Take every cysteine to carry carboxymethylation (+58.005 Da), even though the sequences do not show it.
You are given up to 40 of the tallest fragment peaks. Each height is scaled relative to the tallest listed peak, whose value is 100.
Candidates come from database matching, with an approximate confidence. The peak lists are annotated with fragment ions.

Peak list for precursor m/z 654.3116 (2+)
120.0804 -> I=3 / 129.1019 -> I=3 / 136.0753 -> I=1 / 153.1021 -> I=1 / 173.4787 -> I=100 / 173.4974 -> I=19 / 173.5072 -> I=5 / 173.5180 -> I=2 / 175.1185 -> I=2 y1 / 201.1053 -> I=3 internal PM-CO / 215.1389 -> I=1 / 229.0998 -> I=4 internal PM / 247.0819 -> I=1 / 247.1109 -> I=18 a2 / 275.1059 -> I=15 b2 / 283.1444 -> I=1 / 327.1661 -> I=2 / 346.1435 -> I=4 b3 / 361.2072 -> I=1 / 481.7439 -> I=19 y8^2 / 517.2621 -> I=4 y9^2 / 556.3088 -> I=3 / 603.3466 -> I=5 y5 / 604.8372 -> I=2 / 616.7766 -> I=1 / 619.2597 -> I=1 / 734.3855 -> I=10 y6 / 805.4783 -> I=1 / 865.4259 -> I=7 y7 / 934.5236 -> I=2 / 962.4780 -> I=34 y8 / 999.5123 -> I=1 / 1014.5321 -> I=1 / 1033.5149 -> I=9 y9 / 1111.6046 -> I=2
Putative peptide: CLAPMMSEVLR (99%)
Modified residues: only the fixed ones | Calculated mass: 1306.6084 Da | Precursor neutral mass: 1306.609 Da | Residues the ladder does not order: C1-L2, S7-L10

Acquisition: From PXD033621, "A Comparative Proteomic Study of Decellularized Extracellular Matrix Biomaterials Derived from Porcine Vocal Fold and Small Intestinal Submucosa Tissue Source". The analysed material came from Sus scrofa. Recorded for this sample: material: vocal fold; treatment: native (not decellularized). Proteins were digested with trypsin. What were the spectra measured on? Orbitrap Fusion.